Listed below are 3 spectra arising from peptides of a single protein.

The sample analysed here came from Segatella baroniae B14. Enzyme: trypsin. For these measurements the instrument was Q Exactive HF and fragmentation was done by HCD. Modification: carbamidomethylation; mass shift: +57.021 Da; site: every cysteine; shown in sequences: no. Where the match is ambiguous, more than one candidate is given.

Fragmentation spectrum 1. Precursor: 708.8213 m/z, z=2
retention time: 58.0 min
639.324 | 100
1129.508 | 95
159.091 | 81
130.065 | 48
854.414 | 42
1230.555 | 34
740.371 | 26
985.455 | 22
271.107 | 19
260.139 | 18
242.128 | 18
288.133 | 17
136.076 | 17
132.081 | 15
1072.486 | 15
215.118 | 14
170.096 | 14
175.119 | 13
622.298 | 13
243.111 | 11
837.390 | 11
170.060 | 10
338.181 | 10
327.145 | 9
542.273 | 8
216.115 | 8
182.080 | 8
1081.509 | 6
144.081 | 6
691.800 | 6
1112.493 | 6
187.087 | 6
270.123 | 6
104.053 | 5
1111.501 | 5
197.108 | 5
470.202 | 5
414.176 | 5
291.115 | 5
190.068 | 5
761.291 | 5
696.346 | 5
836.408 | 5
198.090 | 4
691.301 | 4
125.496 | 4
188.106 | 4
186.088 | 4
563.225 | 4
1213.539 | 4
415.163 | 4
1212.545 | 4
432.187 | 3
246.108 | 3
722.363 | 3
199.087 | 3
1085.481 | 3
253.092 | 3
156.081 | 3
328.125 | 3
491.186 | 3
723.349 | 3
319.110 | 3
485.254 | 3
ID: WTGSMNTPGFYR (0.99)
Fragment assignments:
639.324 | 100 [y5]
1129.508 | 95 [y10]
159.091 | 81 [imm(W)]
130.065 | 48 [unknown]
854.414 | 42 [y7]
1230.555 | 34 [y11]
740.371 | 26 [y6]
985.455 | 22 [y8]
271.107 | 19 [unknown]
260.139 | 18 [a2]
242.128 | 18 [unknown]
288.133 | 17 [b2]
136.076 | 17 [imm(Y)]
132.081 | 15 [unknown]
1072.486 | 15 [y9]
215.118 | 14 [unknown]
170.096 | 14 [unknown]
175.119 | 13 [y1]
622.298 | 13 [y5-NH3]
243.111 | 11 [unknown]
837.390 | 11 [y7-NH3]
170.060 | 10 [unknown]
338.181 | 10 [y2]
327.145 | 9 [b3-H2O]
542.273 | 8 [y4]
216.115 | 8 [unknown]
182.080 | 8 [unknown]
1081.509 | 6 [unknown]
144.081 | 6 [unknown]
691.800 | 6 [unknown]
1112.493 | 6 [unknown]
187.087 | 6 [unknown]
270.123 | 6 [b2-H2O]
104.053 | 5 [imm(M)]
1111.501 | 5 [y10-H2O]
197.108 | 5 [unknown]
470.202 | 5 [unknown]
414.176 | 5 [b4-H2O]
291.115 | 5 [unknown]
190.068 | 5 [unknown]
761.291 | 5 [b7-NH3]
696.346 | 5 [unknown]
836.408 | 5 [y7-H2O]
198.090 | 4 [unknown]
691.301 | 4 [unknown]
125.496 | 4 [unknown]
188.106 | 4 [unknown]
186.088 | 4 [unknown]
563.225 | 4 [b5]
1213.539 | 4 [y11-NH3]
415.163 | 4 [unknown]
1212.545 | 4 [y11-H2O]
432.187 | 3 [b4]
246.108 | 3 [internal TGS]
722.363 | 3 [y6-H2O]
199.087 | 3 [unknown]
1085.481 | 3 [unknown]
253.092 | 3 [unknown]
156.081 | 3 [unknown]
328.125 | 3 [unknown]
491.186 | 3 [unknown]
723.349 | 3 [y6-NH3]
319.110 | 3 [unknown]
485.254 | 3 [y3]

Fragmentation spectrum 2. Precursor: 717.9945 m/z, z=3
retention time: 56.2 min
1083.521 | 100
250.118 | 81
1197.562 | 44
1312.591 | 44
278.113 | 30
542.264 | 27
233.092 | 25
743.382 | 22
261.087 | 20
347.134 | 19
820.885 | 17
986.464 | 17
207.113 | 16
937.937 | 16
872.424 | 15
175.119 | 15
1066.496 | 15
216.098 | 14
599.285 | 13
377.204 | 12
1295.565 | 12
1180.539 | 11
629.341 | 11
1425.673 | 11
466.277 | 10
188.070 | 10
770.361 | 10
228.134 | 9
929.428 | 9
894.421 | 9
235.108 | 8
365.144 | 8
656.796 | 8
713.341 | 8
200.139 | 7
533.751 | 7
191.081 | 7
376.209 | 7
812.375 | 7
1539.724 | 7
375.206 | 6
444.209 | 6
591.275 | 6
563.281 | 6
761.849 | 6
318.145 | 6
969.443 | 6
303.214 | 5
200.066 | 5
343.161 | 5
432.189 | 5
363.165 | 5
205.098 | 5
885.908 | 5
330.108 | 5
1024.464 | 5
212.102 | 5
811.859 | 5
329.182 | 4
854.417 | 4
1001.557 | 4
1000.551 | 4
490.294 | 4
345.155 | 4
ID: NYSFTNLDNPNENYYKR (0.99)
Fragment assignments:
1083.521 | 100 [y8]
250.118 | 81 [a2]
1197.562 | 44 [y9]
1312.591 | 44 [y10]
278.113 | 30 [b2]
542.264 | 27 [y8²⁺]
233.092 | 25 [unknown]
743.382 | 22 [y5]
261.087 | 20 [b2-NH3]
347.134 | 19 [b3-H2O]
820.885 | 17 [y13²⁺]
986.464 | 17 [y7]
207.113 | 16 [internal SF-CO]
937.937 | 16 [y15²⁺]
872.424 | 15 [y6]
175.119 | 15 [y1]
1066.496 | 15 [y8-NH3]
216.098 | 14 [internal TN]
599.285 | 13 [y9²⁺]
377.204 | 12 [unknown]
1295.565 | 12 [y10-NH3]
1180.539 | 11 [y9-NH3]
629.341 | 11 [y4]
1425.673 | 11 [y11]
466.277 | 10 [y3]
188.070 | 10 [unknown]
770.361 | 10 [y12²⁺]
228.134 | 9 [internal NL]
929.428 | 9 [y15-NH3²⁺]
894.421 | 9 [y14²⁺]
235.108 | 8 [internal SF]
365.144 | 8 [b3]
656.796 | 8 [y10²⁺]
713.341 | 8 [y11²⁺]
200.139 | 7 [internal NL-CO]
533.751 | 7 [y8-NH3²⁺]
191.081 | 7 [unknown]
376.209 | 7 [unknown]
812.375 | 7 [y13-NH3²⁺]
1539.724 | 7 [y12]
375.206 | 6 [unknown]
444.209 | 6 [internal TNLD]
591.275 | 6 [unknown]
563.281 | 6 [unknown]
761.849 | 6 [y12-NH3²⁺]
318.145 | 6 [unknown]
969.443 | 6 [y7-NH3]
303.214 | 5 [y2]
200.066 | 5 [unknown]
343.161 | 5 [internal NLD]
432.189 | 5 [unknown]
363.165 | 5 [internal FTN]
205.098 | 5 [unknown]
885.908 | 5 [y14-NH3²⁺]
330.108 | 5 [unknown]
1024.464 | 5 [unknown]
212.102 | 5 [internal NP]
811.859 | 5 [unknown]
329.182 | 4 [internal TNL]
854.417 | 4 [y6-H2O]
1001.557 | 4 [unknown]
1000.551 | 4 [unknown]
490.294 | 4 [unknown]
345.155 | 4 [internal FTN-H2O]

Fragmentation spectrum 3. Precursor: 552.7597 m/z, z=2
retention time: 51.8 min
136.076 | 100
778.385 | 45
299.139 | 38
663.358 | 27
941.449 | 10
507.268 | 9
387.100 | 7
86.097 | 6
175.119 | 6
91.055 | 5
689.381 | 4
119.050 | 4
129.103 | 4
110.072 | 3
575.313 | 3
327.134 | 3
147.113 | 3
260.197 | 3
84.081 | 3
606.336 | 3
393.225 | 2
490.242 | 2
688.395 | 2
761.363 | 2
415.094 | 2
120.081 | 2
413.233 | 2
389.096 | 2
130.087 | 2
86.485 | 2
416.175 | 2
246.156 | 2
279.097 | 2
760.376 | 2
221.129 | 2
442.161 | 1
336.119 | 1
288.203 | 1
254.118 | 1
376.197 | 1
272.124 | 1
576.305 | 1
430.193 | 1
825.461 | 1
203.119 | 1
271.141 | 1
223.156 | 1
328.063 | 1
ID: YYDGVNFAR (0.99)
Fragment assignments:
136.076 | 100 [imm(Y)]
778.385 | 45 [y7]
299.139 | 38 [a2]
663.358 | 27 [y6]
941.449 | 10 [y8]
507.268 | 9 [y4]
387.100 | 7 [unknown]
86.097 | 6 [unknown]
175.119 | 6 [y1]
91.055 | 5 [unknown]
689.381 | 4 [unknown]
119.050 | 4 [unknown]
129.103 | 4 [unknown]
110.072 | 3 [unknown]
575.313 | 3 [unknown]
327.134 | 3 [b2]
147.113 | 3 [unknown]
260.197 | 3 [unknown]
84.081 | 3 [unknown]
606.336 | 3 [y5]
393.225 | 2 [y3]
490.242 | 2 [y4-NH3]
688.395 | 2 [unknown]
761.363 | 2 [y7-NH3]
415.094 | 2 [unknown]
120.081 | 2 [imm(F)]
413.233 | 2 [unknown]
389.096 | 2 [unknown]
130.087 | 2 [unknown]
86.485 | 2 [unknown]
416.175 | 2 [unknown]
246.156 | 2 [y2]
279.097 | 2 [internal YD]
760.376 | 2 [y7-H2O]
221.129 | 2 [unknown]
442.161 | 1 [b3]
336.119 | 1 [internal YDG]
288.203 | 1 [unknown]
254.118 | 1 [unknown]
376.197 | 1 [y3-NH3]
272.124 | 1 [internal DGV]
576.305 | 1 [unknown]
430.193 | 1 [unknown]
825.461 | 1 [unknown]
203.119 | 1 [unknown]
271.141 | 1 [internal GVN]
223.156 | 1 [unknown]
328.063 | 1 [unknown]

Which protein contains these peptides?
Cephalosporin-C deacetylase (PBR_0355, D8DY06).

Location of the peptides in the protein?
WTGSMNTPGFYR (63-74), NYSFTNLDNPNENYYKR (223-239), YYDGVNFAR (328-336).

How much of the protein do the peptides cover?
Out of 400 residues, 38; that is 10%.